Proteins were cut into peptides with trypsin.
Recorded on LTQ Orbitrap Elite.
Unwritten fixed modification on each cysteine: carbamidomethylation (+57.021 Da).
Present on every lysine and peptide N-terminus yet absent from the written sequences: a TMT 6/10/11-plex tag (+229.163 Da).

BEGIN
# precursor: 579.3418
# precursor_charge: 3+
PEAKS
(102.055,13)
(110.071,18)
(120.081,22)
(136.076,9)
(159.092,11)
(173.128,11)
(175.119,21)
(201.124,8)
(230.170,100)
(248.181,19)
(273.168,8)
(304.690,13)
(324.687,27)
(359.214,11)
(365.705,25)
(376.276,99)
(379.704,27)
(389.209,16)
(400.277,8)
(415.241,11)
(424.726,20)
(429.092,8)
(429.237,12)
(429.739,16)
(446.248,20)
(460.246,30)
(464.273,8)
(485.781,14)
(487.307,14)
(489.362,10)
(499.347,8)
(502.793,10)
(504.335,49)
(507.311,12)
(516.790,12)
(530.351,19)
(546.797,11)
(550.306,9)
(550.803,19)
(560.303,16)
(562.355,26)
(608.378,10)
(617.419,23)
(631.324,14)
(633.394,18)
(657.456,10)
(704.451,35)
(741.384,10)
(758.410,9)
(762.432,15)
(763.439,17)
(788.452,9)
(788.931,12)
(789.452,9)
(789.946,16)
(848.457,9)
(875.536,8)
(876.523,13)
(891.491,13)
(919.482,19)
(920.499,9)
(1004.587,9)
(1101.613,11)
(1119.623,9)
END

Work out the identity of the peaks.
y(1) at 376.28, y(2) at 504.34, y(3) at 617.42, y(4) at 704.45, b(3)++ at 324.69, b(4)++ at 389.21, b(5)++ at 424.73, b(6) at 919.48, b(6)++ at 460.25, b(7)++ at 516.79, b(8)++ at 560.30, y(2)-NH3 at 487.31, a(6) at 891.49, immonium E at 102.06, immonium F at 120.08, cleaved tag at 230.17

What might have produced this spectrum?
RFDEAALSIQK
Estimated probability: 0.99
Not ruled out: none in contention